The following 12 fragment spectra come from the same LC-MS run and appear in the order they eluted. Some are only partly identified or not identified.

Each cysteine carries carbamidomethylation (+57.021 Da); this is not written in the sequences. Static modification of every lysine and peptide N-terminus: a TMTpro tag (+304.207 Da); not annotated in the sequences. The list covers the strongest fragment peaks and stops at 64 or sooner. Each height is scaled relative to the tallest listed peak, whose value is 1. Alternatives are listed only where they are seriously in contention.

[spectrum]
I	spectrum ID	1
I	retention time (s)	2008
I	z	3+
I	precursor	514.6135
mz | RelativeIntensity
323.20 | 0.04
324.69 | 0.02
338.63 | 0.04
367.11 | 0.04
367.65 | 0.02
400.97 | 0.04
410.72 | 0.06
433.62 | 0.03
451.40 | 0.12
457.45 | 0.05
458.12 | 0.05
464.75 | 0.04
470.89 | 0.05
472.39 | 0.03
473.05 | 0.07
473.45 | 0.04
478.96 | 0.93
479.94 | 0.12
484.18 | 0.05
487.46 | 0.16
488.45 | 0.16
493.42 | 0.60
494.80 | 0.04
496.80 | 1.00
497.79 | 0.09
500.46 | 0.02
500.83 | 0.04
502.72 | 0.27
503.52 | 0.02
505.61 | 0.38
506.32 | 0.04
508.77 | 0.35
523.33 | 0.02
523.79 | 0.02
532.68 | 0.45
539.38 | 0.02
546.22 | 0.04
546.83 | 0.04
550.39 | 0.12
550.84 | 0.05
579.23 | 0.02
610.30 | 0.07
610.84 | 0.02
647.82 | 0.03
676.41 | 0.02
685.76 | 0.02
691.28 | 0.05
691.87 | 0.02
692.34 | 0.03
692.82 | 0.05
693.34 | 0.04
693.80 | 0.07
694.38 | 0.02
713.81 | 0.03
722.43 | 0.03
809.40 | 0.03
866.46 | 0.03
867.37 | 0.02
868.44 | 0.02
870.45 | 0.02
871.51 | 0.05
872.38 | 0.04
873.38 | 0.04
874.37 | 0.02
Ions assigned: b7^2+ 496.80 | y7-H2O^2+ 493.42 | parent-H2O^3+ 508.77 | y7^2+ 502.72 | y1 451.40 | y2 550.39 | y4 722.43 | y6 866.46 | b3 676.41 | b2 539.38
Rank 1: SM(ox)HGSGDVK (55%)

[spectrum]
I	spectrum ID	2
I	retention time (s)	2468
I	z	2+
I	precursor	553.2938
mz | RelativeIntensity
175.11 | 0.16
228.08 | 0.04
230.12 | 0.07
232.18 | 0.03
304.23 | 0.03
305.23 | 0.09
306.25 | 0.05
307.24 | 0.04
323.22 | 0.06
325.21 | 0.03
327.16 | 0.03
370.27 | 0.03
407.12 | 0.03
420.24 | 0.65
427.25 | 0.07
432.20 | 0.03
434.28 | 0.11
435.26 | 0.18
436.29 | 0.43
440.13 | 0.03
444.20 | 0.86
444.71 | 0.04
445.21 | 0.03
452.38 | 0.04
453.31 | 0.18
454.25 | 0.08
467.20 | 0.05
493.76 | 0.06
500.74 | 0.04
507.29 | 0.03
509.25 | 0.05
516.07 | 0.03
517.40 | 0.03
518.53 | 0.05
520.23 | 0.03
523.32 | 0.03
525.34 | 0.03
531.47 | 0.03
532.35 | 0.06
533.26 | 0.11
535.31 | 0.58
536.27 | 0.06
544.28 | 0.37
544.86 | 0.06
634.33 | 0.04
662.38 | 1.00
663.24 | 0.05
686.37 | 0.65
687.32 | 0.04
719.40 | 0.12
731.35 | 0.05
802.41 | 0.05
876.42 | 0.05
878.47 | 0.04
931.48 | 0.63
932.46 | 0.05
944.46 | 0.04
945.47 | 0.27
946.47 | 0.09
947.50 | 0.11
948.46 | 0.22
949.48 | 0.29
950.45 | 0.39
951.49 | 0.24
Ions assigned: b3 662.38 | y4 444.20 | b1 420.24 | y6 686.37 | b6 931.48 | parent-H2O^2+ 544.28 | y1 175.11 | b4 719.40 | b2 533.26 | y4-NH3 427.25 | b3 isotope 663.24 | b6 isotope 932.46 | y6 isotope 687.32 | a3 634.33 | y3-NH3 370.27
Rank 1: DIEGPDR (55%)

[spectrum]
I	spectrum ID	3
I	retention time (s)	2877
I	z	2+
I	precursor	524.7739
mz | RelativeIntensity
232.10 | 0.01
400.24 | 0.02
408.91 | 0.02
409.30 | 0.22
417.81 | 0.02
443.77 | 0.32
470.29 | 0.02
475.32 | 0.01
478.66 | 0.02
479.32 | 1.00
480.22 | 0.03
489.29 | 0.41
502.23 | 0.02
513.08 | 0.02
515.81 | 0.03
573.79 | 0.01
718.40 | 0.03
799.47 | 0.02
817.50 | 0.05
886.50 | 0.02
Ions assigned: -
Rank 1: no reliable match

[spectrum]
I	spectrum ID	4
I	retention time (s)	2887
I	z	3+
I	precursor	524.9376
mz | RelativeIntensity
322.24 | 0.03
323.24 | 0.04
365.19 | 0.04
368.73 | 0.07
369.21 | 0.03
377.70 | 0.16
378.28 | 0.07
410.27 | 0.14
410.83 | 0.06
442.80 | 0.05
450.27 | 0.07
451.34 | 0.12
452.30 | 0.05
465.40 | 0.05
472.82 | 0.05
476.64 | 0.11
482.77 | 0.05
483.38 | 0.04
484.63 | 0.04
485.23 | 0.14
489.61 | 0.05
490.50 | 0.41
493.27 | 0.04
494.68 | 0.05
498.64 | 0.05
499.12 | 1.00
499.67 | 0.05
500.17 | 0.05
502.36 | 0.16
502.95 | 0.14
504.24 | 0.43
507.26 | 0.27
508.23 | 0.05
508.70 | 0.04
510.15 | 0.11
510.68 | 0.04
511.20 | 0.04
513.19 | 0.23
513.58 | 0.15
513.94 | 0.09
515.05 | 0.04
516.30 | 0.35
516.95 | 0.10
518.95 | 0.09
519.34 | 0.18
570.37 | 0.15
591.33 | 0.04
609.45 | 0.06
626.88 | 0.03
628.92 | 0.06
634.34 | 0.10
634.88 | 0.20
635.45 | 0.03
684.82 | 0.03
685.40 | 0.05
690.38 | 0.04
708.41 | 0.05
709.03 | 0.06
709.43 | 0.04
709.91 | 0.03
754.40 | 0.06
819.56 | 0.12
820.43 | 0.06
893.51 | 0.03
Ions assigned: -
Rank 1: no peptide assigned

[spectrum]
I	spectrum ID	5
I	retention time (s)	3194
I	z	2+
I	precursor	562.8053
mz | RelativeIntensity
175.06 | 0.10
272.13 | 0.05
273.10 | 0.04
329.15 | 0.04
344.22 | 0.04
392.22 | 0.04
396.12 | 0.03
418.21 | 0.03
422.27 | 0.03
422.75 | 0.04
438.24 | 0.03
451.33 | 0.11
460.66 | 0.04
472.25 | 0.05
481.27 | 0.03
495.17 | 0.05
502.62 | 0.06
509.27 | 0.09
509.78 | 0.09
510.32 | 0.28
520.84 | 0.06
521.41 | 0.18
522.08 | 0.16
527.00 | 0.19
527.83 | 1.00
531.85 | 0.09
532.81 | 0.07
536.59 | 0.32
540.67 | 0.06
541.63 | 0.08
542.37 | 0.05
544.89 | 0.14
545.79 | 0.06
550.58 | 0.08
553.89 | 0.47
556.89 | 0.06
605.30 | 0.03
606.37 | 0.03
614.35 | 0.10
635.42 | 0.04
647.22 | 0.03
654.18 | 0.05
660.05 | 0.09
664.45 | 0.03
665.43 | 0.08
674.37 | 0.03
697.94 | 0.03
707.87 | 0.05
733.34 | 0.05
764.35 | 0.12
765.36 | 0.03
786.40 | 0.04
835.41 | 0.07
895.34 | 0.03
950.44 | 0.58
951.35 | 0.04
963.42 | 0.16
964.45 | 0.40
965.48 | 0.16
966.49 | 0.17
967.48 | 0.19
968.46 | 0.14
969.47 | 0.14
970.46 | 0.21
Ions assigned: b6 950.44 | parent-H2O^2+ 553.89 | b4 764.35 | y1 175.06 | b3 665.43 | b5 835.41 | y6 733.34 | y2-H2O 272.13 | b6 isotope 951.35 | b1 392.22 | b4 isotope 765.36 | b3-H2O 647.22
Rank 1: SWSVADR (60%)

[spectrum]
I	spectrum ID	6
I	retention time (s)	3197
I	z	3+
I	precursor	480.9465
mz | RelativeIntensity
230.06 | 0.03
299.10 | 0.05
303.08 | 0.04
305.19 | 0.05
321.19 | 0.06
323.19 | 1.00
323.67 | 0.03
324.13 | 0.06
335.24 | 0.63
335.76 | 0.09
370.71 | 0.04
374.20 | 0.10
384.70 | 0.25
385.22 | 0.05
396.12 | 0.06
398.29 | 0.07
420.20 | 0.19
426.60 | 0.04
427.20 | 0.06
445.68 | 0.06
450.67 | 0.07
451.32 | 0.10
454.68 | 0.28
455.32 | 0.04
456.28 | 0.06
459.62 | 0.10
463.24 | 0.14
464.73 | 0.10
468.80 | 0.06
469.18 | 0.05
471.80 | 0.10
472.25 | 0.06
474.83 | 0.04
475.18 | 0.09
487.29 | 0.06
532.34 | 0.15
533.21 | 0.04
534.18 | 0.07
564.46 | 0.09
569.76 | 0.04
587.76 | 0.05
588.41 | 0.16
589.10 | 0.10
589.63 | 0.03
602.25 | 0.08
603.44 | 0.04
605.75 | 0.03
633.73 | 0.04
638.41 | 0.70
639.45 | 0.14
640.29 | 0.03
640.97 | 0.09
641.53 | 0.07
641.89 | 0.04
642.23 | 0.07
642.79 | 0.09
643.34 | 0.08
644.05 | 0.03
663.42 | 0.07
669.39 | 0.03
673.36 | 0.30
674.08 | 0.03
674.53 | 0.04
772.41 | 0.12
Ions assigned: b4^2+ 335.24 | y7 673.36 | b5^2+ 384.70 | b6^2+ 420.20 | b3 532.34 | y8 772.41 | y4 374.20 | parent-H2O^3+ 475.18 | y6 602.25 | y5 487.29 | y9^2+ 455.32 | b3 isotope 533.21 | y3 303.08 | y6 isotope 603.44 | b4 669.39
Rank 1: VGAHVADLAGAR (95%)
Explained intensity: 30%; Bond coverage: 7 of 11; Order not fixed by the main ion series: V1-A3, G10-R12

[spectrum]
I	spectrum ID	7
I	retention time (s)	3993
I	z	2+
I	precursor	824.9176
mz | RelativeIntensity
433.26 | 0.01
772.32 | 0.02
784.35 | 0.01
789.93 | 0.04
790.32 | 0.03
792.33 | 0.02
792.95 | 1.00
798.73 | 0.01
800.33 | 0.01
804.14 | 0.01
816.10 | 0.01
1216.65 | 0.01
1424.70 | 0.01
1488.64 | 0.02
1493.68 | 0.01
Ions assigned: -
Rank 1: no reliable match

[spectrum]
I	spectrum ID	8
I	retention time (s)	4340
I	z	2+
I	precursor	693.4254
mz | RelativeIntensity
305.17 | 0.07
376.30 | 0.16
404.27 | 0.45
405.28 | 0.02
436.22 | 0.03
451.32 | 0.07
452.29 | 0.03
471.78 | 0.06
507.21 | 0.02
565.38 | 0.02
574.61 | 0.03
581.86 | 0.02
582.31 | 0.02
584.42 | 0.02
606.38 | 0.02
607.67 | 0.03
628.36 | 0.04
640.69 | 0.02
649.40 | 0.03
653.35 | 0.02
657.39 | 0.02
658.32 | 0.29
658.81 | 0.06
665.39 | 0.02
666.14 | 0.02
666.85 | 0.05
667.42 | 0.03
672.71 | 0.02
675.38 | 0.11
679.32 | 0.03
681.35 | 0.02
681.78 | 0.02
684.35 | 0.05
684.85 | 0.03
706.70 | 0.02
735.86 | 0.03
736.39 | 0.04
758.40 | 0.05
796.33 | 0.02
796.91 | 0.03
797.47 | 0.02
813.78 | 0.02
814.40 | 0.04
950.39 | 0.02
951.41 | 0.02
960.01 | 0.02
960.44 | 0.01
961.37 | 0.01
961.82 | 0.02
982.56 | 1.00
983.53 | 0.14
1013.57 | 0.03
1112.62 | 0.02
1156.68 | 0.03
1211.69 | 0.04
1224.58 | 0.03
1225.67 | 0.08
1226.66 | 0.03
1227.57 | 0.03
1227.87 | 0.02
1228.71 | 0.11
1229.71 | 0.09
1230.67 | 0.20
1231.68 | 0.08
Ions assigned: y10 982.56 | b1 404.27 | a1 376.30 | y10 isotope 983.53 | parent-H2O^2+ 684.35 | b5 758.40 | y8 814.40 | y6 628.36 | b10 1211.69 | b8 1013.57 | b9 1112.62 | b1 isotope 405.28
Rank 1: VPAGEIAAVVR (90%)
Explained intensity: 48%; Bond coverage: 6 of 10; Order not fixed by the main ion series: P2-A3, G4-E5, I6-A8

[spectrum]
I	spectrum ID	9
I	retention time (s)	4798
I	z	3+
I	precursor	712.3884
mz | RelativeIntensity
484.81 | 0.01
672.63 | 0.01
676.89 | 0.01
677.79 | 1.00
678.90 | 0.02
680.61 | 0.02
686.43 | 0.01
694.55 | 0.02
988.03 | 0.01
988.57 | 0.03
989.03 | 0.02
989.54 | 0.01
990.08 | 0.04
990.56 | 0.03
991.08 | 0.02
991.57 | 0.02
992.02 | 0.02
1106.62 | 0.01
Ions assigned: -
Rank 1: no peptide assigned

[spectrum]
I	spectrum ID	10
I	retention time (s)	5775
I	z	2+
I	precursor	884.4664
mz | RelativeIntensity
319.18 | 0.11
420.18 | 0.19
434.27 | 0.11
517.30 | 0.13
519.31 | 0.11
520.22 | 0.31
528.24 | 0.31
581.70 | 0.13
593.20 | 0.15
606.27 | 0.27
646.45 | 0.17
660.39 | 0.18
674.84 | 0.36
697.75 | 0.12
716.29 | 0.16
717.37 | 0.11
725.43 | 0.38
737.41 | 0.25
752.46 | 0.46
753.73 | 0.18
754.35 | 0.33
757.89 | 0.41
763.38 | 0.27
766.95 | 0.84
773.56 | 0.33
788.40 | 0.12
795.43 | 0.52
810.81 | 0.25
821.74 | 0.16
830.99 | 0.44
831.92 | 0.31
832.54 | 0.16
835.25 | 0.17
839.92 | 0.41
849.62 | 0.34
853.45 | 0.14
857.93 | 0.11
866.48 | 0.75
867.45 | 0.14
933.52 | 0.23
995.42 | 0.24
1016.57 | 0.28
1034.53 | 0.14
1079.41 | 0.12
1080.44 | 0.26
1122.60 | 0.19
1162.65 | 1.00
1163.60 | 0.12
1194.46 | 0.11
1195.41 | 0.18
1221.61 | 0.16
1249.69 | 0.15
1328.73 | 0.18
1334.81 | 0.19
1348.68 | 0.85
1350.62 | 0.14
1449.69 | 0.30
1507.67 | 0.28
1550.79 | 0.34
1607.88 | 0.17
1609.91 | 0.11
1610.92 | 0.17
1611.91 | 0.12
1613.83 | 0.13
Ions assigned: -
Rank 1: no peptide assigned

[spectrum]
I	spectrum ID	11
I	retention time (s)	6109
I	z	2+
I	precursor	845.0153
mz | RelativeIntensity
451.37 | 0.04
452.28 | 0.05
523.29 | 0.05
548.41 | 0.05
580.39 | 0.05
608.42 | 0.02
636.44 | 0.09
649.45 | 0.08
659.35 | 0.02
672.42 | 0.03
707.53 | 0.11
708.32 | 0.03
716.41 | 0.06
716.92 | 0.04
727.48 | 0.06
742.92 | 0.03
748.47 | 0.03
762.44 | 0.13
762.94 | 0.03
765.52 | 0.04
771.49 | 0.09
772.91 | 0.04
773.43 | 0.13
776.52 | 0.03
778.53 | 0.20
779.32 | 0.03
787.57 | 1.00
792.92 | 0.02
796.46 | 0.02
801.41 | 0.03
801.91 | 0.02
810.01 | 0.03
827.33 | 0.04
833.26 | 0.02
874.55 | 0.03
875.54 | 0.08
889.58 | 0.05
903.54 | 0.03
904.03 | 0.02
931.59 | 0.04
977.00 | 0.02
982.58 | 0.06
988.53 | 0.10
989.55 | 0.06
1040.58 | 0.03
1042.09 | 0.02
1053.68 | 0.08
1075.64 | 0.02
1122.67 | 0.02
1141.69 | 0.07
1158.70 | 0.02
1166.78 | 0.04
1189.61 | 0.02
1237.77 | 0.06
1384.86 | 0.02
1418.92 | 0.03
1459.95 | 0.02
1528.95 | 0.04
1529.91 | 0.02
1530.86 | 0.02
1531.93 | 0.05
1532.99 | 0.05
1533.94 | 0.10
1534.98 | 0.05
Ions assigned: -
Rank 1: no reliable match

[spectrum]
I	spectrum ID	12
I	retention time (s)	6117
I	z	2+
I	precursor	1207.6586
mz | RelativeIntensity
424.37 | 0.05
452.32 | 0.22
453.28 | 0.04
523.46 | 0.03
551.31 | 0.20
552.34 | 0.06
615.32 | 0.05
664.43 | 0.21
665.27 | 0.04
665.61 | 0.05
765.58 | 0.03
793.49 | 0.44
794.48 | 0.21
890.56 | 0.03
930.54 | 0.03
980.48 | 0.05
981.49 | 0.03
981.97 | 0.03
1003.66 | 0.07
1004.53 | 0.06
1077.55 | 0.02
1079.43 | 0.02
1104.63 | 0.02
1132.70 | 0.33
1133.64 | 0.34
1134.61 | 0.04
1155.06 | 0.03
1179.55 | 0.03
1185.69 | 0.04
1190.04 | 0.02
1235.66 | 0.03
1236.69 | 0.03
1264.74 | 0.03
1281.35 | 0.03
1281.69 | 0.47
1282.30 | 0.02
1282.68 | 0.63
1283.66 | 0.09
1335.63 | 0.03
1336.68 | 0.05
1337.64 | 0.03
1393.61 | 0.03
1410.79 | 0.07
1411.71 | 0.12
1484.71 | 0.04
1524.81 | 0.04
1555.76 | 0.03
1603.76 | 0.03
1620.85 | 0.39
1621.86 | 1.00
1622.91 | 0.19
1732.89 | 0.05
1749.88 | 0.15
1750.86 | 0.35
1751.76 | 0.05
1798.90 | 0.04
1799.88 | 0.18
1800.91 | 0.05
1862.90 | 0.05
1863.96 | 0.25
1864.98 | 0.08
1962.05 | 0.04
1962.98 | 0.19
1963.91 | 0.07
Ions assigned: -
Rank 1: no reliable match

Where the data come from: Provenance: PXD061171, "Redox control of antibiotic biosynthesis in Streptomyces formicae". The sample under study is from Streptomyces formicae. Experimental condition: material: whole-cell biomass; medium: SFM agar; time: 5 days growth. Cleaved with trypsin. Run on Orbitrap Eclipse, fragmented with CID. Fragment m/z values are accurate only to about 0.5.